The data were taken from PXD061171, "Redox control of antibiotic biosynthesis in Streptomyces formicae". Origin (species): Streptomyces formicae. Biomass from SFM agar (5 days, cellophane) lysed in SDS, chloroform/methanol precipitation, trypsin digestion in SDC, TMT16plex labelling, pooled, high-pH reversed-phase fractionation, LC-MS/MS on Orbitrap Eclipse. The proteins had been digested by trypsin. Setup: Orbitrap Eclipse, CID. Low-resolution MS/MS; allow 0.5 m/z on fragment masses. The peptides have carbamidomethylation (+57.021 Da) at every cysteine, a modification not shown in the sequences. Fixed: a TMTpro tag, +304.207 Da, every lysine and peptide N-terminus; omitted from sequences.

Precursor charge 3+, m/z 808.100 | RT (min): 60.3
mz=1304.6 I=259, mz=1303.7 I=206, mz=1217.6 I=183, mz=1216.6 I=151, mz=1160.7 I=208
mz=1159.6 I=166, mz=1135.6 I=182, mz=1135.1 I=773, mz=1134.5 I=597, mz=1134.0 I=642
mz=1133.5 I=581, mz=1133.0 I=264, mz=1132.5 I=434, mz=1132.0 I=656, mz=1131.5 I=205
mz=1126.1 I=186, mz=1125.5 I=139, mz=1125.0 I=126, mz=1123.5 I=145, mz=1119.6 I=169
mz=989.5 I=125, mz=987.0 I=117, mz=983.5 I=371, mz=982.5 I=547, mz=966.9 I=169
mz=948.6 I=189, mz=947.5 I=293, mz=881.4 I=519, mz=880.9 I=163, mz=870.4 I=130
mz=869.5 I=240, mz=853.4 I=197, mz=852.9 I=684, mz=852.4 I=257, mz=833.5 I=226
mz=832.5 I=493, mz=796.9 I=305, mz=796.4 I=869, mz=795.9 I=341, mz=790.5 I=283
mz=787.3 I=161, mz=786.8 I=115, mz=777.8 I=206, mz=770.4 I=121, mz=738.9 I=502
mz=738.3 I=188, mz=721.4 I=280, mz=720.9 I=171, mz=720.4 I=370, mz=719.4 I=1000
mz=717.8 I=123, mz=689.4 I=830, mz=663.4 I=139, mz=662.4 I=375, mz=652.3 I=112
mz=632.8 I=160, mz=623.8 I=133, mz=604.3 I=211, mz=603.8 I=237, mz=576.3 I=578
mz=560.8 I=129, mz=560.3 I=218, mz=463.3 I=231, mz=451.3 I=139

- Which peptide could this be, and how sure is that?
  YSNTVLHSGPDDIGPNK
How sure: near certain, 99%

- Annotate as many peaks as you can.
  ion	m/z
y_1	451.3
y_3	662.4
y_4	719.4
y_5	832.5
y_6	947.5
y_8	1159.6
y_9	1216.6
y_10	1303.7
y_11++	720.9
b_4	770.4
b_5	869.5
b_6	982.5
b_7	1119.6
b_7++	560.3
b_8++	603.8
b_9++	632.8
b_11++	738.9
b_12++	795.9
b_13++	852.9
b_14++	881.4
b_16++	987.0
y_10++ or b_3-NH3	652.3
y_3 isotope	663.4
y_4 isotope	720.4
y_5 isotope	833.5
b_5 isotope	870.4
y_6 isotope	948.6
b_6 isotope	983.5